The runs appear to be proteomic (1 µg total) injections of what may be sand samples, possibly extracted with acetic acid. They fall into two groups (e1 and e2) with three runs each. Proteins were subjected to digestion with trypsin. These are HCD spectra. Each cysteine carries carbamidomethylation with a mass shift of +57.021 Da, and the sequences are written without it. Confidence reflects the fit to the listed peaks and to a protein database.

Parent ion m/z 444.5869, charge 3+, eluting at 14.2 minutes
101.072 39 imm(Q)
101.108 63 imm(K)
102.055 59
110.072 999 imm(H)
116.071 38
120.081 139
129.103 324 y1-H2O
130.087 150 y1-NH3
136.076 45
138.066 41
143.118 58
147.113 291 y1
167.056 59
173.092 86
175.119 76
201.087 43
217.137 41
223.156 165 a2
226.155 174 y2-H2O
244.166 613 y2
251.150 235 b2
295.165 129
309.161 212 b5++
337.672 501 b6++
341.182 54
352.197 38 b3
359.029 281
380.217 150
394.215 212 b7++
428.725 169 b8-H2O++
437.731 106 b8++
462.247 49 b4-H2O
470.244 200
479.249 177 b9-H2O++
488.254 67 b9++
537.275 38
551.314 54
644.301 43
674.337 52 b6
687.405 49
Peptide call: HLTQHGISTIPK
Conf.: confident, 99%
Other possibilities: none close
Elemental formula: C59H98N18O17 | Calculated monoisotopic mass: 1330.7357 Da | Precursor mass error: +2.4 ppm | Intensity explained: 73% | Residues whose order the peaks leave open: H1-L2, Q4-H5